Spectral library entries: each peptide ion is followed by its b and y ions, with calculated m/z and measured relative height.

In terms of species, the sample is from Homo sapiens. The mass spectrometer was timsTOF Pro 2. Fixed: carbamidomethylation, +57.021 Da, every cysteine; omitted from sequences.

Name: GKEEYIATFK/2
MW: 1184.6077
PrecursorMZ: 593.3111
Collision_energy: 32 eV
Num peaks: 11
315.166 46 b3
466.266 86 y4
579.350 56 y5
607.272 71 b5
720.356 32 b6
742.413 100 y6
791.393 79 b7
871.456 73 y7
892.441 22 b8
1000.499 52 y8
1039.510 12 b9

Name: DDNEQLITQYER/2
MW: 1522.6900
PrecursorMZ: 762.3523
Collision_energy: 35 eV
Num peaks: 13
345.104 68 b3
467.225 72 y3
474.147 37 b4
595.283 47 y4
602.205 45 b5
696.331 100 y5
715.289 94 b6
809.415 54 y6
828.373 57 b7
922.499 70 y7
929.421 10 b8
1050.558 93 y8
1179.600 32 y9

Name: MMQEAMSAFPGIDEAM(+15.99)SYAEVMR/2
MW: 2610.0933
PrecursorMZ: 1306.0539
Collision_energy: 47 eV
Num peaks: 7
391.147 28 b3
405.228 52 y3
591.227 70 b5
809.299 15 b7
880.336 60 b8
1027.405 69 b9
1584.703 100 y14

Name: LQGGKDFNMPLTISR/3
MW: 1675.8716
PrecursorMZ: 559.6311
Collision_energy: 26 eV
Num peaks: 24
242.150 33 b2
295.187 23 y5++
343.713 17 y6++
356.193 23 b4
373.695 26 b7++
375.235 11 y3
409.234 17 y7++
430.717 29 b8++
476.283 44 y4
496.237 27 b9++
544.763 27 b10++
589.367 17 y5
597.303 28 y10++
599.315 15 b6
686.420 96 y6
689.861 18 y12++
718.372 100 y13++
746.383 13 b7
782.401 18 y14++
817.460 18 y7
860.426 27 b8
931.503 3 y8
991.467 10 b9
1193.598 9 y10

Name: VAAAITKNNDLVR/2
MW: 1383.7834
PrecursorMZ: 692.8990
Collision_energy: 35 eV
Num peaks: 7
387.271 100 y3
730.384 51 y6
858.479 71 y7
959.527 78 y8
998.527 20 b10
1072.611 65 y9
1143.648 75 y10

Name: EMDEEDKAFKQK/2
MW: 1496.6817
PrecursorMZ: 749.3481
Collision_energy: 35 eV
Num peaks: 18
275.171 46 y2
376.117 57 b3
403.266 44 y3
505.160 34 b4
550.335 23 y4
621.372 61 y5
634.202 46 b5
749.229 72 b6
749.467 37 y6
864.494 100 y7
877.324 55 b7
948.362 11 b8
993.536 33 y8
1095.430 54 b9
1122.579 48 y9
1223.525 10 b10
1237.606 37 y10
1351.583 12 b11

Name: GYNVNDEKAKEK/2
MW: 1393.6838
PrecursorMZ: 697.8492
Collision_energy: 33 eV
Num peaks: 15
276.155 65 y2
335.135 100 b3
404.250 47 y3
434.203 75 b4
475.287 85 y4
603.382 65 y5
663.273 30 b6
792.316 30 b7
847.452 97 y7
920.411 63 b8
961.495 61 y8
1060.563 44 y9
1119.543 34 b10
1174.606 23 y10
1248.585 41 b11

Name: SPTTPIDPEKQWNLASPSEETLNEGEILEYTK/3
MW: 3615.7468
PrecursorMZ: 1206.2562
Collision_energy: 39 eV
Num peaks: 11
387.187 41 b4
540.266 31 y4
541.274 36 y9++
597.324 40 b6
653.350 36 y5
839.925 40 b15++
883.441 100 b16++
952.499 33 y8
1211.592 57 b22++
1212.084 40 y21++
1538.758 39 y13